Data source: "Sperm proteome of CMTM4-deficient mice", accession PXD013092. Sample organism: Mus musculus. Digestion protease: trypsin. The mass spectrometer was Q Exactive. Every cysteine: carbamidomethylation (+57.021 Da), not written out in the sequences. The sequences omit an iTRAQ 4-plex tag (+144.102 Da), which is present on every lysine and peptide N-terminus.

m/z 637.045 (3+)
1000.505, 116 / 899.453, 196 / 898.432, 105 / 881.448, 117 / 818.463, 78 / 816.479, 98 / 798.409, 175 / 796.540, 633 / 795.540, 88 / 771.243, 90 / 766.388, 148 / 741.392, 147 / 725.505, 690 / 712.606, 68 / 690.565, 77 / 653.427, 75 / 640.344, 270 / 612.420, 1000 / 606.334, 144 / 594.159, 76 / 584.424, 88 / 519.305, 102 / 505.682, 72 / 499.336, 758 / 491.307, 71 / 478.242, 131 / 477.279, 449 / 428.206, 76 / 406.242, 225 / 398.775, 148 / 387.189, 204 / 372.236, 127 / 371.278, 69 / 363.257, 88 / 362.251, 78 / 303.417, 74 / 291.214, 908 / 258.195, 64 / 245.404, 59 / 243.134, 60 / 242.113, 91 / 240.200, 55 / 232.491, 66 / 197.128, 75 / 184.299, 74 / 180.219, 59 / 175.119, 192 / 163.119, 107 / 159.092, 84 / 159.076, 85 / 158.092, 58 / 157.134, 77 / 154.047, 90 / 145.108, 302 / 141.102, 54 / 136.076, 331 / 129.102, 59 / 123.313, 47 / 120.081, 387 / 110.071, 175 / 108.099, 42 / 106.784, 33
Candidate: LLQILAITTGTYADK (99%)
PTMs: only the fixed ones
Molecular formula: C82[13C]6H149N19[15N]2O25
Bond coverage: 14 of 14
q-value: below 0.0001
Source protein: HECT-type E3 ubiquitin transferase (Herc1, E9PZP8)
Location: 1818-1832
Taxon: Mus musculus
Measured neutral mass: 1908.113 Da
Stretches of unproven order: none
Fragment ions:
1000.505, 116 "y(8)+" / 899.453, 196 "y(7)+" / 898.432, 105 "unassigned" / 881.448, 117 "y(7)-H2O+" / 818.463, 78 "unassigned" / 816.479, 98 "unassigned" / 798.409, 175 "y(6)+" / 796.540, 633 "b(6)+" / 795.540, 88 "unassigned" / 771.243, 90 "unassigned" / 766.388, 148 "unassigned" / 741.392, 147 "y(5)+" / 725.505, 690 "b(5)+" / 712.606, 68 "unassigned" / 690.565, 77 "unassigned" / 653.427, 75 "unassigned" / 640.344, 270 "y(4)+" / 612.420, 1000 "b(4)+" / 606.334, 144 "unassigned" / 594.159, 76 "unassigned" / 584.424, 88 "a(4)+" / 519.305, 102 "unassigned" / 505.682, 72 "unassigned" / 499.336, 758 "b(3)+" / 491.307, 71 "unassigned" / 478.242, 131 "unassigned" / 477.279, 449 "y(3)+" / 428.206, 76 "unassigned" / 406.242, 225 "y(2)+" / 398.775, 148 "unassigned" / 387.189, 204 "unassigned" / 372.236, 127 "unassigned" / 371.278, 69 "b(2)+" / 363.257, 88 "unassigned" / 362.251, 78 "unassigned" / 303.417, 74 "unassigned" / 291.214, 908 "y(1)+" / 258.195, 64 "b(1)+" / 245.404, 59 "unassigned" / 243.134, 60 "unassigned" / 242.113, 91 "unassigned" / 240.200, 55 "unassigned" / 232.491, 66 "unassigned" / 197.128, 75 "unassigned" / 184.299, 74 "unassigned" / 180.219, 59 "unassigned" / 175.119, 192 "unassigned" / 163.119, 107 "unassigned" / 159.092, 84 "unassigned" / 159.076, 85 "internal-TG" / 158.092, 58 "unassigned" / 157.134, 77 "unassigned" / 154.047, 90 "unassigned" / 145.108, 302 "tag ion" / 141.102, 54 "unassigned" / 136.076, 331 "immonium Y" / 129.102, 59 "unassigned" / 123.313, 47 "unassigned" / 120.081, 387 "unassigned" / 110.071, 175 "unassigned" / 108.099, 42 "unassigned" / 106.784, 33 "unassigned"